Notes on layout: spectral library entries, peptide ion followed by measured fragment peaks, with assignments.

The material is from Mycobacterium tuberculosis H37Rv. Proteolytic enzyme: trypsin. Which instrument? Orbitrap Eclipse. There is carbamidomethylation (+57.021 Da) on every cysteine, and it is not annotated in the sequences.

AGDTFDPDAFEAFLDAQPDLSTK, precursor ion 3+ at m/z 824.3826
119.049;8,120.081;57 (imm. F),129.102;7 (y1-H2O),136.076;14,159.077;8,171.113;6,
175.119;11,181.654;24,185.128;6,219.112;7 (int(AF)),226.120;13 (int(QP)),229.119;8 (int(LD)),
244.092;8 (b3),261.158;8 (int(FL)),301.188;15,321.657;6,326.168;8,331.455;6,
335.193;12 (y3),341.146;6 (int(QPD)),345.140;11 (b4),371.242;9,431.195;10 (int(PDAF)),448.278;9 (y4),
492.208;10 (b5),560.233;9 (int(PDAFE)),601.331;8,607.236;24 (b6),628.327;10,631.273;10 (int(PDAFEA)),
642.350;11 (y6-H2O),644.299;7,654.315;8,660.359;100 (y6),666.304;12,684.841;7,
689.362;7,714.421;8,722.391;10,770.401;8 (y7-H2O),771.396;28 (y7-NH3),788.419;17 (y7),
796.368;7,806.413;19,815.479;10,830.382;7,859.457;25 (y8),890.351;14 (b9),
929.452;8,962.508;8,965.580;7,974.480;68 (y9),1006.444;8,1037.424;8 (b10),
1061.562;14,1087.562;28 (y10),1160.627;9,1166.465;20 (b11),1170.669;11,1171.674;12,
1234.635;15 (y11),1235.599;10,1237.502;29 (b12),1384.588;9 (b13)
Probability: 99%

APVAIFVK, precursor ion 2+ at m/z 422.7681
110.071;4,120.081;10 (imm. F),128.107;3,129.102;15 (y1-H2O),130.065;8,130.086;7 (y1-NH3),
136.076;3,141.103;9 (a2),142.061;3,143.118;4,147.113;13 (y1),147.654;3,
147.667;6,147.677;2,157.133;3,158.092;3,159.092;7,169.098;7 (b2),
169.134;12,173.129;100,173.146;3,175.119;24,197.128;5,199.086;4,
201.124;12,215.139;3,226.119;7,227.066;3,239.082;2,244.131;5,
245.078;3,246.182;7 (y2),252.067;3,256.108;5,261.157;9,268.166;7 (b3),
270.079;4,271.177;8,273.135;11,284.198;3,288.203;8,332.197;7,
358.162;6,381.251;4,387.252;8 (y7 2+),393.251;7 (y3),396.226;2,401.288;29,
405.211;3,431.264;14,473.294;3,506.334;3 (y4),516.315;31,516.394;2,
528.317;5,544.347;10,553.320;3,577.372;16 (y5),627.348;11,628.339;5,
645.357;86,674.410;3,676.440;12 (y6),758.443;3
Probability: 99%

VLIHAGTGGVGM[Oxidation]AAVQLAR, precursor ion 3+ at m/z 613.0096
110.071;11 (imm. H),120.081;7,129.102;9,136.075;14,147.113;7,169.060;9,
173.129;7,175.119;34 (y1),181.663;16,185.164;7 (a2),186.088;16,187.144;94,
189.148;7,215.139;22,254.152;8,257.167;6,258.108;7,321.125;6,
355.072;6,356.070;15,358.067;8,359.240;6 (y3),361.182;6,400.221;6,
413.146;9,439.265;9,446.294;8,484.185;7,485.287;7,487.301;15 (y4),
498.242;12,503.300;6,522.267;6,586.368;19 (y5),595.296;7,603.817;7,
604.293;10,611.327;10,624.311;13,657.410;28 (y6),676.335;9,683.854;8,
690.395;11,710.349;18,711.351;52,728.442;25 (y7),765.388;16,777.452;23,
790.879;7,791.400;6,795.437;8,798.214;6,806.453;16 (b9),823.435;8 (b18-NH3 2+),
824.436;32,825.436;39,878.478;9,910.471;19,932.486;7,953.500;12,
962.548;20 (b11),963.539;9,1009.515;44,1010.518;100
Probability: 99%

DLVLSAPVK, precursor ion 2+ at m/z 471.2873
110.071;7,120.081;4,129.102;10 (y1-H2O),130.087;5 (y1-NH3),136.076;4,141.103;7 (int(AP-CO)),
143.118;3,147.047;11,147.113;10 (y1),157.134;4,158.093;3,169.097;5 (int(AP)),
169.134;12 (int(PV-CO)),171.150;3,173.129;3,175.119;10,181.662;5,183.113;7,
183.150;4,185.165;12 (int(LV-CO)),197.129;12 (int(PV)),199.145;5,199.181;4,201.124;100 (a2),
211.144;3,213.087;7,213.160;5 (int(LV)),229.119;33 (b2),254.150;6,256.130;3 (int(SAP)),
268.167;4 (int(APV)),282.181;3,284.198;3,291.167;7,308.669;8,317.193;3,
322.682;4,325.222;3 (y3-H2O),326.171;3,327.202;3,328.189;9 (b3),329.184;5,
343.234;50 (y3),363.790;3,388.231;8,402.249;3,404.251;6,414.272;12 (y4),
501.308;43 (y5),519.279;6,596.380;3 (y6-H2O),613.372;3,614.389;49 (y6),616.331;20,
632.300;3,644.354;6,671.420;26,673.382;3,681.396;6,699.408;3,
713.455;29 (y7),745.454;5,772.460;3,784.510;4
Probability: 99%

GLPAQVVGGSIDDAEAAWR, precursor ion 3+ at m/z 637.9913
120.081;15,129.102;11,130.065;14,136.076;14,143.118;41 (a2),157.134;7,
169.134;29,171.113;36 (b2),173.129;7,175.119;24 (y1),181.657;20,183.149;9,
185.129;7,185.165;7,197.129;21,200.102;7,215.139;8,228.135;14,
242.150;7,268.167;13 (b3),268.646;13,284.198;21,297.157;18 (int(PAQ)),299.173;15 (int(AQV)),
313.224;8,314.146;9,325.187;12,341.221;10,355.237;10,361.199;12 (y2),
396.225;13 (int(PAQV)),398.240;8 (int(AQVV)),412.254;12,432.238;9 (y3),455.264;7,487.277;18,
495.300;7,503.276;18 (y4),511.327;21,519.259;10,526.298;7,536.285;72,
552.317;9 (int(PAQVVG)),559.329;8,566.328;8 (b6),589.300;7,624.415;8,632.321;20 (y5),
703.356;17 (y6),706.391;50,738.457;7,769.460;16,777.428;73,809.490;10,
818.382;9 (y7),830.446;8,876.491;15,933.410;33 (y8),934.398;7,937.546;7,
938.548;8,973.549;100,974.552;100,1247.552;8 (y12)
Probability: 99%